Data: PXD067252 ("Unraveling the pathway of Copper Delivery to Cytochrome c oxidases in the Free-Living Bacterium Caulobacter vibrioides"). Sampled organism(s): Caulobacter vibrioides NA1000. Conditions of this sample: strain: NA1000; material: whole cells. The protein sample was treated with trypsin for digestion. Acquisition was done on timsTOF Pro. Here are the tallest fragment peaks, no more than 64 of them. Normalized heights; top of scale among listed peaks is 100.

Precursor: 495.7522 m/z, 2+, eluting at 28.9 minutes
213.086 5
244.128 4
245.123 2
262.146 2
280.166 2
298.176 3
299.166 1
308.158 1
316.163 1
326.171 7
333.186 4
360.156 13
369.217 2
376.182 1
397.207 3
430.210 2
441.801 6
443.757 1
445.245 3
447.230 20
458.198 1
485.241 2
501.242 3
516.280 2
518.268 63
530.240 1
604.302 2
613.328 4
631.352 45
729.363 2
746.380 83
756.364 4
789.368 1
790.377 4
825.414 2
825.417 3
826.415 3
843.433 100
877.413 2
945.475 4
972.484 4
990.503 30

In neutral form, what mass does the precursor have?
Mass (neutral) 989.490 Da, computed as (m/z − 1.00728) × 2.

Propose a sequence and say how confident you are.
{"FPDIANASR": 0.99}

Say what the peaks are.
213.086 = PD internal; 245.123 = y2-NH3; 316.163 = y3-NH3; 326.171 = PDI internal; 333.186 = y3; 360.156 = b3; 397.207 = PDIA internal; 447.230 = y4; 501.242 = y5-NH3; 518.268 = y5; 631.352 = y6; 729.363 = b7; 746.380 = y7; 825.417 = y8-H2O; 843.433 = y8; 990.503 = precursor

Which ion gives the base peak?
The signal at m/z 843.433 corresponds to y8, namely the last 8 residues (PDIANASR), charge 1+.

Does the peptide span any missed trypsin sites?
Missed cleavages: none.

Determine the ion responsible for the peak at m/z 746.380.
The signal at m/z 746.380 corresponds to y7, namely the last 7 residues (DIANASR), charge 1+.

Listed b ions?
b3 and b7.